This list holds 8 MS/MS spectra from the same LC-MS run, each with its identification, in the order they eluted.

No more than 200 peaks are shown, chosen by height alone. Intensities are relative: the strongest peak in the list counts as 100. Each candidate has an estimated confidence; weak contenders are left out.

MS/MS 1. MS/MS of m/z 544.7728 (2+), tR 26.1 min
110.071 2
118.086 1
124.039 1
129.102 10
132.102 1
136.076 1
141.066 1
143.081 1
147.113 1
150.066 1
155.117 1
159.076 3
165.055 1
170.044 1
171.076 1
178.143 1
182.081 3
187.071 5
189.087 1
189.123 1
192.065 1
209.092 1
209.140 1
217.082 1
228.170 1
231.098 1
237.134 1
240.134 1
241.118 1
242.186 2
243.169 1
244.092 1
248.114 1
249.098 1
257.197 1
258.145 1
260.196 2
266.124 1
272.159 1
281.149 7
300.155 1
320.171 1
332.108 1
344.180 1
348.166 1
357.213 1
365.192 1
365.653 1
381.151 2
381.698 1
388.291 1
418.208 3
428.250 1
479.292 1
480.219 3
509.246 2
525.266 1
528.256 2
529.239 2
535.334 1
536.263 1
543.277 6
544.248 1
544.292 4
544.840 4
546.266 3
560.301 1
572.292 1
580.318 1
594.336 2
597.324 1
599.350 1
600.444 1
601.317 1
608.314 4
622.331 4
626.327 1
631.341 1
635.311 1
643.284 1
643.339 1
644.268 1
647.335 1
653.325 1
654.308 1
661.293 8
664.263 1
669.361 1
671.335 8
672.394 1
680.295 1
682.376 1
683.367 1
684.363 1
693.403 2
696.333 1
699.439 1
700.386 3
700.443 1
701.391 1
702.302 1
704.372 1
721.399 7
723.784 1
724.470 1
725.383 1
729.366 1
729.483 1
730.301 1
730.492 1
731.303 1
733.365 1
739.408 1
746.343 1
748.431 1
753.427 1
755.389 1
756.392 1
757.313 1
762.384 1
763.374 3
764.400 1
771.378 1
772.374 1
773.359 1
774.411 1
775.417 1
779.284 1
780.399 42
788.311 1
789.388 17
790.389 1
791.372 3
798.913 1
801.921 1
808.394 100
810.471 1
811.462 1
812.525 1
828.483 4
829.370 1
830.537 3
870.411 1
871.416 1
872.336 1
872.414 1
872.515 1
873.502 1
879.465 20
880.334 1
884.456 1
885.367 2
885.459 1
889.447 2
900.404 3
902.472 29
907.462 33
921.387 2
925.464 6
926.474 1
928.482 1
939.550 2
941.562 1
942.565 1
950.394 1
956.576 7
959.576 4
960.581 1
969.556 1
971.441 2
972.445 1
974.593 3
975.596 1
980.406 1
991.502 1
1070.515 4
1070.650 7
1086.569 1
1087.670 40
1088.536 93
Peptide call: GELKDQHVY
Conf.: near certain, 99%
Runners-up: none in contention
PTMs: none; Calculated mass: 1087.5298 Da; Intensity explained: 69%; Backbone bonds with an ion: 6 of 8
Annotated peaks: 182.081: y1, 281.149: y2, 418.208: y3, 661.293: y5, 789.388: y6, 902.472: y7, 187.071: b2, 300.155: b3, 428.250: b4, 671.335: b6, 808.394: b7, 907.462: b8, 528.256: y4-H2O, 529.239: y4-NH3, 643.284: y5-H2O, 644.268: y5-NH3, 771.378: y6-H2O, 884.456: y7-H2O, 525.266: b5-H2O, 653.325: b6-H2O, 654.308: b6-NH3, 791.372: b7-NH3, 889.447: b8-H2O, 159.076: a2, 272.159: a3, 643.339: a6, 780.399: a7, 879.465: a8, 536.263: precursor-NH3(2+), 1088.536: precursor, 209.140: internal HV-CO, 237.134: internal HV, 242.186: internal LK, 244.092: internal DQ, 266.124: internal QH, 357.213: internal LKD, 365.192: internal QHV, 381.151: internal DQH, 480.219: internal DQHV, 509.246: internal KDQH, 110.071: imm H, 136.076: imm Y, 790.389: y6 iso1, 885.459: y7-H2O iso1

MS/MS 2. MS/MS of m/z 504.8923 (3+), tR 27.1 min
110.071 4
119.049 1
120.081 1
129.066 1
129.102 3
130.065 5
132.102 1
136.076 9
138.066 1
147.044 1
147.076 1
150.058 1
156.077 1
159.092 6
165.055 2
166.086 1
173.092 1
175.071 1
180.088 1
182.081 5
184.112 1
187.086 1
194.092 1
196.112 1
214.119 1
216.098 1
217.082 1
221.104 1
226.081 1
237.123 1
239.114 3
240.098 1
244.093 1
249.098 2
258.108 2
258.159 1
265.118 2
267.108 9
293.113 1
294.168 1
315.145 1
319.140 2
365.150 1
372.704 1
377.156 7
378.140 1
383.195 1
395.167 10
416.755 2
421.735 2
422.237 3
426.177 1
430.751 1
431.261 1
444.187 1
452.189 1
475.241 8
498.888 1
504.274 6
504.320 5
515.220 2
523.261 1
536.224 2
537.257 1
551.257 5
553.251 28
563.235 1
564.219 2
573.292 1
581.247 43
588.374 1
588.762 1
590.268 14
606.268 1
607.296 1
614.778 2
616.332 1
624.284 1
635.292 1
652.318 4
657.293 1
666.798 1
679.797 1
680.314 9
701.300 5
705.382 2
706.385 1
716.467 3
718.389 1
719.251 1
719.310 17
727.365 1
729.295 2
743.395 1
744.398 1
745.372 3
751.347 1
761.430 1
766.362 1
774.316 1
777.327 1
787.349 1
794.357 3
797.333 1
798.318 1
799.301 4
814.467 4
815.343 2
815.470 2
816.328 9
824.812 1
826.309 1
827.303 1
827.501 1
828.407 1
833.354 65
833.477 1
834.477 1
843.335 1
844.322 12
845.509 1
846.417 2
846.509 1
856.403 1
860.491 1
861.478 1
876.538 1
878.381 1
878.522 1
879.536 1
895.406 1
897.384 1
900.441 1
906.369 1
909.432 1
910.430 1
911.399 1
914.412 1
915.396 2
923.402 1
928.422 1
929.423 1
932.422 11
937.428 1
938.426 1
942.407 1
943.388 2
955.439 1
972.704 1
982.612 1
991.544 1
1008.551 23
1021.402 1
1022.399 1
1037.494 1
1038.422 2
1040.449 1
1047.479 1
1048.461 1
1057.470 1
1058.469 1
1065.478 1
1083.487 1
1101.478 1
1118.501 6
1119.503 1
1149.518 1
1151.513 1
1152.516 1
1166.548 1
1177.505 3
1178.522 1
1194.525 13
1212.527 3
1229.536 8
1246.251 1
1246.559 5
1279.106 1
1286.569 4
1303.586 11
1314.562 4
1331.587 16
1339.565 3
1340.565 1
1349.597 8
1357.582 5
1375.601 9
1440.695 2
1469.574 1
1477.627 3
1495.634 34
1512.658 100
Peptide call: HEQWVNEDRHY
Conf.: near certain, 99%
Runners-up: none in contention
PTMs: none; Calculated mass: 1511.6542 Da; Intensity explained: 71%; Backbone bonds with an ion: 10 of 10; Source protein: Mitotic checkpoint serine/threonine-protein kinase BUB1 (BUB1, O43683)
Annotated peaks: 182.081: y1, 319.140: y2, 475.241: y3, 590.268: y4, 719.310: y5, 833.354: y6, 932.422: y7, 1118.501: y8, 1246.559: y9, 1375.601: y10, 267.108: b2, 395.167: b3, 581.247: b4, 680.314: b5, 794.357: b6, 923.402: b7, 1038.422: b8, 1194.525: b9, 1331.587: b10, 701.300: y5-H2O, 815.343: y6-H2O, 816.328: y6-NH3, 914.412: y7-H2O, 915.396: y7-NH3, 1101.478: y8-NH3, 1229.536: y9-NH3, 614.778: y9-H2O(2+), 1357.582: y10-H2O, 679.797: y10-NH3(2+), 249.098: b2-H2O, 377.156: b3-H2O, 378.140: b3-NH3, 563.235: b4-H2O, 564.219: b4-NH3, 777.327: b6-NH3, 906.369: b7-NH3, 1021.402: b8-NH3, 1177.505: b9-NH3, 588.762: b9-H2O(2+), 1314.562: b10-NH3, 657.293: b10-H2O(2+), 239.114: a2, 553.251: a4, 652.318: a5, 766.362: a6, 895.406: a7, 1303.586: a10, 498.888: precursor-H2O(3+), 1512.658: precursor, 214.119: internal VN, 216.098: internal NE-CO, 226.081: internal NE-H2O, 240.098: internal EQ-H2O, 244.093: internal NE, 258.108: internal EQ, 294.168: internal RH, 315.145: internal QW, 426.177: internal EQW-H2O, 444.187: internal EQW, 515.220: internal NEDR, 110.071: imm H, 136.076: imm Y, 159.092: imm W, 1022.399: b8-NH3 iso1, 1119.503: y8 iso1

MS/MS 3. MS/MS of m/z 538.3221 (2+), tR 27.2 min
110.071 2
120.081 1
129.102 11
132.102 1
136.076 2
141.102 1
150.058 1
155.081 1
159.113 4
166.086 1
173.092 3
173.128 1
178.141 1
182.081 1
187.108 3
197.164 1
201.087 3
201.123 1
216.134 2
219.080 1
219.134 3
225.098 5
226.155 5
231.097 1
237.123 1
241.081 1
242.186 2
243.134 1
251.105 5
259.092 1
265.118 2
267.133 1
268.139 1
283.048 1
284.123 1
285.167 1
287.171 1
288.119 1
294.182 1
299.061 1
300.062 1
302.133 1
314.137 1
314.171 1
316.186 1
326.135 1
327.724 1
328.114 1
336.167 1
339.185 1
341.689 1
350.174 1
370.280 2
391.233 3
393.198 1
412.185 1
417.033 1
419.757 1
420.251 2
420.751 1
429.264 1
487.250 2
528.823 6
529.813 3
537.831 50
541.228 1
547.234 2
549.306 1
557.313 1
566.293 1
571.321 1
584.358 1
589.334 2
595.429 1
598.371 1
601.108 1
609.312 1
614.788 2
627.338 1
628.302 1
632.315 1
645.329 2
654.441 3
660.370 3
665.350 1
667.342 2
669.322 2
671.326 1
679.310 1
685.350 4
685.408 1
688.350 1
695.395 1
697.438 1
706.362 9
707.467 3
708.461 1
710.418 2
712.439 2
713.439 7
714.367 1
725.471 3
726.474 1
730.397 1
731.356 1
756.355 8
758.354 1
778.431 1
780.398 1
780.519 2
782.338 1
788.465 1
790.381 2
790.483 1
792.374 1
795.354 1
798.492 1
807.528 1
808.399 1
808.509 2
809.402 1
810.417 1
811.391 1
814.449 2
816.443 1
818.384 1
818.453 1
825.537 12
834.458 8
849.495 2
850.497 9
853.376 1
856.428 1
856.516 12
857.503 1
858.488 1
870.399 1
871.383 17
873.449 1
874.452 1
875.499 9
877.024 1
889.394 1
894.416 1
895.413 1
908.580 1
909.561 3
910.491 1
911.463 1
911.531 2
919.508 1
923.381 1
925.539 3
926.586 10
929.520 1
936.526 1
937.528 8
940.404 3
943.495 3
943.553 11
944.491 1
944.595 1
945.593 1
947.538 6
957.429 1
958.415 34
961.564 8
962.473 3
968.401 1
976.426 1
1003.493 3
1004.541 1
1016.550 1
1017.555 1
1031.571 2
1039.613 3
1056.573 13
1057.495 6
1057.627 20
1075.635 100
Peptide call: KLKPKMVTM
Conf.: very likely, 90%
Runners-up: none in contention
PTMs: none; Calculated mass: 1074.6293 Da; Intensity explained: 30%; Backbone bonds with an ion: 8 of 8; Source protein: Spermine synthase (SMS, P52788)
Annotated peaks: 150.058: y1, 251.105: y2, 350.174: y3, 609.312: y5, 706.362: y6, 834.458: y7, 947.538: y8, 242.186: b2, 370.280: b3, 595.429: b5, 825.537: b7, 926.586: b8, 688.350: y6-H2O, 816.443: y7-H2O, 708.461: b6-H2O, 807.528: b7-H2O, 808.509: b7-NH3, 908.580: b8-H2O, 909.561: b8-NH3, 529.813: precursor-NH3(2+), 1075.635: precursor

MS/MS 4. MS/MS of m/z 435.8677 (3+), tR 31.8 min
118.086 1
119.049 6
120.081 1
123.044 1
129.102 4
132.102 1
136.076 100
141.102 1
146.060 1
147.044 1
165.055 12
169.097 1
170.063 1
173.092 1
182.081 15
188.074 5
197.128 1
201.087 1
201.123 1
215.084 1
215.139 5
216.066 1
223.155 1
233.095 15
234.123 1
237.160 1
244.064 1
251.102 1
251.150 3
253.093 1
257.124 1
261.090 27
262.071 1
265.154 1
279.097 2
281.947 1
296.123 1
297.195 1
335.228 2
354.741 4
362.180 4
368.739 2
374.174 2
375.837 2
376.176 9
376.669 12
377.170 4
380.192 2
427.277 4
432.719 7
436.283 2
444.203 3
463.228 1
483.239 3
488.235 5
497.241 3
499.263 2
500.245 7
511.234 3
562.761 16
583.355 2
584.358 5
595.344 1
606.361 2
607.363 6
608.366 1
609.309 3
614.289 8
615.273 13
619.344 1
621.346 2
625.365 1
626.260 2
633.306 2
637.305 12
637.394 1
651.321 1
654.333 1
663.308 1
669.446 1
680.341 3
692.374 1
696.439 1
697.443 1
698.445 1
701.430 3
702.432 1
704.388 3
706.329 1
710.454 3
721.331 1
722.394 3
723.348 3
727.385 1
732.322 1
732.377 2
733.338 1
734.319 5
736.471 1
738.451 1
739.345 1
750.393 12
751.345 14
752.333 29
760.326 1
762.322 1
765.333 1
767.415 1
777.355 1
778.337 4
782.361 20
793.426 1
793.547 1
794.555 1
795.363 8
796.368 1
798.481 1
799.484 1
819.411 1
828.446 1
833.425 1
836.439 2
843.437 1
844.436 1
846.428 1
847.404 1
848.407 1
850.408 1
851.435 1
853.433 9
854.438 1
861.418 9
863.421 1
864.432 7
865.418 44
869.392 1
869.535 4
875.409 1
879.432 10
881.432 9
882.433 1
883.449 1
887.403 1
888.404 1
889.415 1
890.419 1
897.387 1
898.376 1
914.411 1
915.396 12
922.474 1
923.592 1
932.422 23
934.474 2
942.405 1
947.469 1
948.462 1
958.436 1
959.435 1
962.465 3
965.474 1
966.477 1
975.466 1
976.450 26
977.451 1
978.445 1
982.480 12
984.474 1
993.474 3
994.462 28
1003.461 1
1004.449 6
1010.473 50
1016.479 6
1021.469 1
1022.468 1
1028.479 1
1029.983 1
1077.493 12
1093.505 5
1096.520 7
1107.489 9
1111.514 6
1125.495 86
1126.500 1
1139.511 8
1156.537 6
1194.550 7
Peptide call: MEIHDRVENY
Conf.: near certain, 99%
Runners-up: none in contention
PTMs: none; Calculated mass: 1304.5819 Da; Intensity explained: 40%; Backbone bonds with an ion: 8 of 9; Source protein: Zinc finger and BTB domain-containing protein 48 (ZBTB48, P10074)
Annotated peaks: 182.081: y1, 296.123: y2, 680.341: y5, 795.363: y6, 932.422: y7, 261.090: b2, 374.174: b3, 511.234: b4, 626.260: b5, 782.361: b6, 881.432: b7, 1010.473: b8, 562.761: b9(2+), 279.097: y2-NH3, 663.308: y5-NH3, 777.355: y6-H2O, 778.337: y6-NH3, 914.411: y7-H2O, 915.396: y7-NH3, 1028.479: y8-NH3, 1156.537: y9-H2O, 765.333: b6-NH3, 863.421: b7-H2O, 1107.489: b9-NH3, 233.095: a2, 483.239: a4, 853.433: a7, 982.480: a8, 362.180: internal EIH-H2O, 380.192: internal EIH, 499.263: internal RVEN, 500.245: internal DRVE, 136.076: imm Y, 796.368: y6 iso1, 854.438: a7 iso1, 882.433: b7 iso1

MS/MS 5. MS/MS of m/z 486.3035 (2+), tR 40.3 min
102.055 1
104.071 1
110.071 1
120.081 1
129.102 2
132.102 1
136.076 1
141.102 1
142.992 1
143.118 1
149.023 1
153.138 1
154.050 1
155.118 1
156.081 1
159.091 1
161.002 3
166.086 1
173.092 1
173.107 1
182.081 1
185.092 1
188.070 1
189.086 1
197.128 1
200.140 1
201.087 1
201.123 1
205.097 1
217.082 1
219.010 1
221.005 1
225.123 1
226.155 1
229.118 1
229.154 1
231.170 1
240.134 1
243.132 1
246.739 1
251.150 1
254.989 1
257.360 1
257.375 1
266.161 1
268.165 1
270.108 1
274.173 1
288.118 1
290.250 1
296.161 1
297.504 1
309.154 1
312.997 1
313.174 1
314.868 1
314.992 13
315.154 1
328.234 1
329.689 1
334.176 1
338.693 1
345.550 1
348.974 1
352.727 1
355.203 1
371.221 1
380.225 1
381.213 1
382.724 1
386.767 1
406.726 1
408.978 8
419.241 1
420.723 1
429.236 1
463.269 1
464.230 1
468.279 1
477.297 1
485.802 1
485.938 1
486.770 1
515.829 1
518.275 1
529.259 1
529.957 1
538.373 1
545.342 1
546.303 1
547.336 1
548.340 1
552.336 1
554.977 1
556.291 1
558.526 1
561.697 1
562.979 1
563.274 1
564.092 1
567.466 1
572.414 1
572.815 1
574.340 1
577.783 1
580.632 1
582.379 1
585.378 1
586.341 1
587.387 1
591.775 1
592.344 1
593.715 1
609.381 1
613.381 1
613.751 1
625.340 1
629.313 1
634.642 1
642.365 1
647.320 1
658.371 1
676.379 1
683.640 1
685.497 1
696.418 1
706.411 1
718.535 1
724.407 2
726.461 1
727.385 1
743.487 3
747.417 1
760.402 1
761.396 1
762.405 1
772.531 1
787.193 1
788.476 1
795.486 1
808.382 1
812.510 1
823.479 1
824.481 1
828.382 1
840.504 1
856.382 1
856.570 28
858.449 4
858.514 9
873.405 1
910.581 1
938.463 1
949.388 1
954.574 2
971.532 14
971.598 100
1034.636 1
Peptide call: DLRTRVVL
Conf.: very likely, 90%
Runners-up: none in contention
PTMs: none; Calculated mass: 970.5924 Da; Intensity explained: 63%; Backbone bonds with an ion: 6 of 7; Source protein: Beta-glucuronidase (GUSB, P08236)
Annotated peaks: 132.102: y1, 231.170: y2, 587.387: y5, 743.487: y6, 856.570: y7, 229.118: b2, 642.365: b5, 371.221: b6(2+), 840.504: b7, 726.461: y6-NH3, 625.340: b5-NH3, 313.174: b5-NH3(2+), 724.407: b6-NH3, 823.479: b7-NH3, 201.123: a2, 812.510: a7, 477.297: precursor-H2O(2+), 971.598: precursor, 824.481: b7-NH3 iso1

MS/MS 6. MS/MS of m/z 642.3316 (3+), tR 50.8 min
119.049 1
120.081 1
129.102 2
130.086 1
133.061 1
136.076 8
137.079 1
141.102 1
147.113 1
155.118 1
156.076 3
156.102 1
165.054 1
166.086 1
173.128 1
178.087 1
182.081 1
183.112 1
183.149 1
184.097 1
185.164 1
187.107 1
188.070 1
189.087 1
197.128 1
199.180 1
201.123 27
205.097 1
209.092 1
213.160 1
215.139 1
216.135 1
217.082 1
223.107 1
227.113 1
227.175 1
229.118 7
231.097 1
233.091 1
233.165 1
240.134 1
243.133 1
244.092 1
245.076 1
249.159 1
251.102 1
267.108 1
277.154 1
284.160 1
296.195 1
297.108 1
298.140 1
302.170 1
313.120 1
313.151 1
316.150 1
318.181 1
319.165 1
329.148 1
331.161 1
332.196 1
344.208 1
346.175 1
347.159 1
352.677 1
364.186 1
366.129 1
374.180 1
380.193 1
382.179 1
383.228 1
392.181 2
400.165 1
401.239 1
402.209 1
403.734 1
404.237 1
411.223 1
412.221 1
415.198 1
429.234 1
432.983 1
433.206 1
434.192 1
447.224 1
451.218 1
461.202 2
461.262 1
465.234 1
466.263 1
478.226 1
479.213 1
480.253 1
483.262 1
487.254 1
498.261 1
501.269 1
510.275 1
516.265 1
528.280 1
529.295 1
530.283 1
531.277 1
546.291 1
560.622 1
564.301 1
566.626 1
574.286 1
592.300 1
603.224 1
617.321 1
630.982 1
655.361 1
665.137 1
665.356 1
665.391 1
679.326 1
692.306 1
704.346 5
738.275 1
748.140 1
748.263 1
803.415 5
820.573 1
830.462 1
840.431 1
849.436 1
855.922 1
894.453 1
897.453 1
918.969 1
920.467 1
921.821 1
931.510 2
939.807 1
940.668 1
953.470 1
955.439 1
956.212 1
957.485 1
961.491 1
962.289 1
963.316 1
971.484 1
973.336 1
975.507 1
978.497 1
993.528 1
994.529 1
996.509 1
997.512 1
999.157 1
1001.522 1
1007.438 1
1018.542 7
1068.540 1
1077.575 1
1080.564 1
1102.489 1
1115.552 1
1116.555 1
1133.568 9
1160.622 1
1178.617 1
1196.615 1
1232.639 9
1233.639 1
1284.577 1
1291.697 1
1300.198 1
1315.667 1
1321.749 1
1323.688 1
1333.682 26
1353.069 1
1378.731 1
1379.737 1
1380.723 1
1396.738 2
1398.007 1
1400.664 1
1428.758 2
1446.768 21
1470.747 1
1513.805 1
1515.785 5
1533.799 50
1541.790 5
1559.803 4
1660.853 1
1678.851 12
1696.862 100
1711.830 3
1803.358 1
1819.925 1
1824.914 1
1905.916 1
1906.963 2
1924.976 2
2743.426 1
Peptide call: DIYSLTVDSKVSSRFAH
Conf.: near certain, 99%
Runners-up: none in contention
PTMs: none; Calculated mass: 1923.9690 Da; Intensity explained: 85%; Backbone bonds with an ion: 14 of 16; Source protein: Inter-alpha-trypsin inhibitor heavy chain H4 (ITIH4, Q3T052)
Annotated peaks: 156.076: y1, 227.113: y2, 374.180: y3, 530.283: y4, 704.346: y6, 352.677: y6(2+), 803.415: y7, 402.209: y7(2+), 931.510: y8, 466.263: y8(2+), 1018.542: y9, 1133.568: y10, 1232.639: y11, 1333.682: y12, 1446.768: y13, 1533.799: y14, 1696.862: y15, 229.118: b2, 392.181: b3, 479.213: b4, 592.300: b5, 1001.522: y9-NH3, 1115.552: y10-H2O, 1315.667: y12-H2O, 1428.758: y13-H2O, 1515.785: y14-H2O, 1678.851: y15-H2O, 461.202: b4-H2O, 574.286: b5-H2O, 201.123: a2, 364.186: a3, 451.218: a4, 564.301: a5, 1924.976: precursor, 187.107: internal VS, 197.128: internal LT-H2O, 215.139: internal LT, 216.135: internal SK, 223.107: internal YS-CO, 233.091: internal YS-H2O, 249.159: internal IY-CO, 251.102: internal YS, 277.154: internal IY, 284.160: internal SLT-H2O, 298.140: internal TVD-H2O, 302.170: internal SLT, 313.151: internal DSK-H2O, 316.150: internal TVD, 331.161: internal DSK, 401.239: internal SLTV, 429.234: internal LTVD, 465.234: internal YSLT, 120.081: imm F, 136.076: imm Y, 137.079: imm Y iso1, 1116.555: y10-H2O iso1, 1233.639: y11 iso1

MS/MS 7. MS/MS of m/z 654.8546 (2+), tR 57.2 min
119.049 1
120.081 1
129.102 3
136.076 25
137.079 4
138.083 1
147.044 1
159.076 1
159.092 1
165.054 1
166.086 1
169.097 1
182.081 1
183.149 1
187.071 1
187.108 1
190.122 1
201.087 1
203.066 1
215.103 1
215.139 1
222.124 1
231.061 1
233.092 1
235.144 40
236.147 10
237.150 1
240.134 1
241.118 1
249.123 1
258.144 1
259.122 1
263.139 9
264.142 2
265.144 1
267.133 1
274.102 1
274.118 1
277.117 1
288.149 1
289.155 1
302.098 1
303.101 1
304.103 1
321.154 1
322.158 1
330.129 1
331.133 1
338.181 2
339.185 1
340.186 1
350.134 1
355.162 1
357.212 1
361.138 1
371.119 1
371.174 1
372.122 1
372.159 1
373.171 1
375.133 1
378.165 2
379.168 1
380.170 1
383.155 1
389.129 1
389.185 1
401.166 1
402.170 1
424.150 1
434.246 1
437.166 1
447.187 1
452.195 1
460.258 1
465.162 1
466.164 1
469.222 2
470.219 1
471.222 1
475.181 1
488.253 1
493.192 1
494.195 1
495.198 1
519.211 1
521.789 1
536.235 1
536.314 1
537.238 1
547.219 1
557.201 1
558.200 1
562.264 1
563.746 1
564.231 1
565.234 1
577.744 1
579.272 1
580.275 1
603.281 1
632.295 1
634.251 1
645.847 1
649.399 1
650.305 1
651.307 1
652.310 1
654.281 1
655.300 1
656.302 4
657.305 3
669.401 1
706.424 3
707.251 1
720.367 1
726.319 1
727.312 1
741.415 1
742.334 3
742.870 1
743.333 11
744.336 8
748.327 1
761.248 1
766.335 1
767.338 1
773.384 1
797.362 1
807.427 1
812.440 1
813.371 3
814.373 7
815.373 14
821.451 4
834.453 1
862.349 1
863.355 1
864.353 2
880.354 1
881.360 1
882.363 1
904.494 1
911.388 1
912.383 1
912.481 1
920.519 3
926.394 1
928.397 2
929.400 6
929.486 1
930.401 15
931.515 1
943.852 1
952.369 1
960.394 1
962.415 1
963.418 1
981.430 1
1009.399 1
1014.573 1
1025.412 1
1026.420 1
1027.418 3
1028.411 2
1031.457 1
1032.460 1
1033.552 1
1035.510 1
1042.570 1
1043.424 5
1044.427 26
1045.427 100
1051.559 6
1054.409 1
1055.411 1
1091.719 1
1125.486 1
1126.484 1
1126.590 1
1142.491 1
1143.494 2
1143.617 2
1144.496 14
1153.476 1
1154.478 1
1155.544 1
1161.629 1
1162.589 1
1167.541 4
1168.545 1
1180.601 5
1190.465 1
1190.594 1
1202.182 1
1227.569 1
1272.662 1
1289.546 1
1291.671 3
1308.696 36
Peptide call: KEMVDGLRITF
Conf.: very likely, 90%
Runners-up: none in contention
PTMs: none; Calculated mass: 1307.6908 Da; Intensity explained: 15%; Backbone bonds with an ion: 10 of 10
Annotated peaks: 166.086: y1, 267.133: y2, 536.314: y4, 649.399: y5, 706.424: y6, 821.451: y7, 920.519: y8, 1051.559: y9, 1180.601: y10, 258.144: b2, 389.185: b3, 488.253: b4, 603.281: b5, 773.384: b7, 929.486: b8, 1042.570: b9, 521.789: b9(2+), 1143.617: b10, 249.123: y2-H2O, 1033.552: y9-H2O, 1162.589: y10-H2O, 240.134: b2-H2O, 241.118: b2-NH3, 371.174: b3-H2O, 372.159: b3-NH3, 1126.590: b10-NH3, 460.258: a4, 1014.573: a9, 645.847: precursor-H2O(2+), 1308.696: precursor, 120.081: imm F
Probable co-eluting peptide: YVDDASWMRY, 2+, precursor 653.28. Ions: 182.081: y1, 263.139: b2, 338.181: y2, 378.165: b3, 469.222: y3, 493.192: b4, 564.231: b5, 655.300: y4, 742.334: y5, 813.371: y6, 928.397: y7, 1043.424: y8, 1142.491: y9

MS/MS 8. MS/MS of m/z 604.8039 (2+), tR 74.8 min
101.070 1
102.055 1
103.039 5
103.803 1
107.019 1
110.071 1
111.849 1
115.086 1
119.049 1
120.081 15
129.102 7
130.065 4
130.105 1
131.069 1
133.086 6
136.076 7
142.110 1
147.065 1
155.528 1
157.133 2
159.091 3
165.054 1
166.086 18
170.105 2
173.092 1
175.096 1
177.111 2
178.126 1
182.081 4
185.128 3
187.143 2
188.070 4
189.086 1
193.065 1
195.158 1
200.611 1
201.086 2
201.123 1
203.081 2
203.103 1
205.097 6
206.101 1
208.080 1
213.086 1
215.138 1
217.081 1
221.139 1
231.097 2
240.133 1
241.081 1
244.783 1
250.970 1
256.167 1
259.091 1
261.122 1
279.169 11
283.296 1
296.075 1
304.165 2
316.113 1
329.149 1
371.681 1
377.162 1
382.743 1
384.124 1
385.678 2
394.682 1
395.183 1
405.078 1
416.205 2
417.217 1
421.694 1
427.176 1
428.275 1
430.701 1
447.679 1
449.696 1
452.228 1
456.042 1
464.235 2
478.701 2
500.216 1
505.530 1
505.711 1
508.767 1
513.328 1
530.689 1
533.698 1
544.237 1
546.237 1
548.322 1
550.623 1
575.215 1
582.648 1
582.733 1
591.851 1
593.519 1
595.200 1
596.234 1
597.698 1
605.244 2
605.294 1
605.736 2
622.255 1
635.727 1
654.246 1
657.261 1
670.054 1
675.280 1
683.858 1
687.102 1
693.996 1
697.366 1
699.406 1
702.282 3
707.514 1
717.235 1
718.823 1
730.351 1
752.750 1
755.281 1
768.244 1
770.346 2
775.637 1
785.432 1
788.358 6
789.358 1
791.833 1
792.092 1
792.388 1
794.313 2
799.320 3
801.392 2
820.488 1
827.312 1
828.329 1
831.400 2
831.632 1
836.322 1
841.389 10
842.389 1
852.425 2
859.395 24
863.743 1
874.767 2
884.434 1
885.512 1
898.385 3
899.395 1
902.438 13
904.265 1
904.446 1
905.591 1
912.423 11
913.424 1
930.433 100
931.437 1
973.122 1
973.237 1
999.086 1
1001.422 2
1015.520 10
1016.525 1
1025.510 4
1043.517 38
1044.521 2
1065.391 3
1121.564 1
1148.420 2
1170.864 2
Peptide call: EEMRELAALF
Conf.: near certain, 99%
Runners-up: none in contention
PTMs: none; Calculated mass: 1207.5907 Da; Intensity explained: 60%; Backbone bonds with an ion: 7 of 9; Source protein: Proteasome adapter and scaffold protein ECM29 (ECPAS, Q5VYK3)
Annotated peaks: 166.086: y1, 279.169: y2, 259.091: b2, 546.237: b4, 675.280: b5, 788.358: b6, 394.682: b6(2+), 859.395: b7, 930.433: b8, 1043.517: b9, 241.081: b2-H2O, 657.261: b5-H2O, 770.346: b6-H2O, 385.678: b6-H2O(2+), 841.389: b7-H2O, 912.423: b8-H2O, 1025.510: b9-H2O, 102.055: a1, 231.097: a2, 831.400: a7, 902.438: a8, 1015.520: a9, 157.133: internal LA-CO, 185.128: internal LA, 256.167: internal LAA, 120.081: imm F, 789.358: b6 iso1, 842.389: b7-H2O iso1, 913.424: b8-H2O iso1, 931.437: b8 iso1, 1016.525: a9 iso1, 1044.521: b9 iso1

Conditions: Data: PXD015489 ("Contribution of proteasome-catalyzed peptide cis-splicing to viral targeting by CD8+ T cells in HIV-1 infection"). Biological source: Homo sapiens. Sample details: strain: C8166; material: T cell line cells; treatment: uninfected; extract: HLA class I-bound peptides (W6/32 immunoprecipitation). Protease treatment was omitted before the peptides were measured. Which instrument? Orbitrap Fusion Lumos.